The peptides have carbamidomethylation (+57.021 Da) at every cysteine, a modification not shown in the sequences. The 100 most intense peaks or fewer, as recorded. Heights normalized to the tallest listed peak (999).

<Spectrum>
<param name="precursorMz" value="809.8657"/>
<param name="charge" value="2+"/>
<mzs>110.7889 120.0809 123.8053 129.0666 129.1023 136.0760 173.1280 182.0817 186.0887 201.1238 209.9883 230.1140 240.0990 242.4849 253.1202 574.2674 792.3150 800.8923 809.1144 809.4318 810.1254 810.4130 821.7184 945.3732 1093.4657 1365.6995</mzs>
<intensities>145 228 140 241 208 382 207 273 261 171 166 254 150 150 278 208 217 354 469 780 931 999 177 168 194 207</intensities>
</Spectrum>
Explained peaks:
immonium F: 120.0809
immonium Y: 136.0760
y1: 182.0817
b2: 186.0887
y2: 253.1202
b10: 1093.4657
ID: NASTFEDVTQVSSAY
Match probability: 80%
Observed mass: 1617.717 Da

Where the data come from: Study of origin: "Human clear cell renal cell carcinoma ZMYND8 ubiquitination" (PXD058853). Species: Homo sapiens. The study asks how the ubiquitin ligase adaptor SPOP modifies ZMYND8 in clear cell renal cell carcinoma and drives mTOR inhibitor resistance. For this dataset, tagged ZMYND8 was co-expressed with ubiquitin and SPOP in 293T cells and immunopurified (anti-HA or anti-Flag) to map ubiquitination sites. Cleaved with trypsin. The peptides were measured on LTQ Orbitrap Elite. Fragment peaks have been charge-reduced to 1+ wherever their charge could be determined.